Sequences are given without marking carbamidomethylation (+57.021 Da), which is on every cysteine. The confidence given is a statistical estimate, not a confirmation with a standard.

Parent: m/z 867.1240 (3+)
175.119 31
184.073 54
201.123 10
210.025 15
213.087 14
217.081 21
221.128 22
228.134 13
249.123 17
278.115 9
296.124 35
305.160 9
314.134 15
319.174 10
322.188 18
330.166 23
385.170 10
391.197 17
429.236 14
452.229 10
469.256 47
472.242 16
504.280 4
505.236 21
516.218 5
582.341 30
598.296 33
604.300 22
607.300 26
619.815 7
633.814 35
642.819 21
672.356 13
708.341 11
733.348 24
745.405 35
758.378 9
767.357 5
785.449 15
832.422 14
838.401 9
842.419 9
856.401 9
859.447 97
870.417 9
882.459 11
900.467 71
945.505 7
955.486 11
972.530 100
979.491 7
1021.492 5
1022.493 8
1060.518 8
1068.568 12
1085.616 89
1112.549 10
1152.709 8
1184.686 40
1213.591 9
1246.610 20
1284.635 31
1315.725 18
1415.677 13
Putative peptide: TDIVKDLDPDTAMVLINYIFFR (prob. 0.99)
Cleavages seen: 18 of 21
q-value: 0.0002
From protein: Alpha-1-antitrypsin homolog (LOC106608112, A0A1S3SAE4)
Precursor neutral mass: 2598.350 Da
Peptide ends: one end was not made by the enzyme
Order not shown by the fragments: T1-D2, K5-D6, P9-D10
Annotation: 175.119 [y1]; 213.087 [internal-DP]; 217.081 [b2]; 228.134 [internal-IN]; 278.115 [internal-NY]; 296.124 [internal-PDT-H2O]; 305.160 [y2-NH3]; 314.134 [internal-PDT]; 322.188 [y2]; 330.166 [b3]; 385.170 [internal-PDTA]; 391.197 [internal-INY]; 429.236 [b4]; 452.229 [y3-NH3]; 469.256 [y3]; 472.242 [internal-KDLD]; 504.280 [internal-LINY]; 582.341 [y4]; 598.296 [b11-H2O 2+]; 607.300 [b11 2+]; 633.814 [b12-H2O 2+]; 642.819 [b12 2+]; 672.356 [b6]; 708.341 [b13 2+]; 745.405 [y5]; 785.449 [b7]; 842.419 [y6-NH3]; 859.447 [y6]; 882.459 [b8-H2O]; 900.467 [b8]; 972.530 [y7]; 1085.616 [y8]; 1112.549 [b10]; 1184.686 [y9]; 1213.591 [b11]; 1284.635 [b12]; 1315.725 [y10]; 1415.677 [b13]

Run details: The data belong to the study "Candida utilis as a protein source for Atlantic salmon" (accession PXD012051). Sample source (organism): Salmo salar. Recorded for this sample: material: blood plasma. The enzyme used for digestion was trypsin. MS/MS acquired on Q Exactive.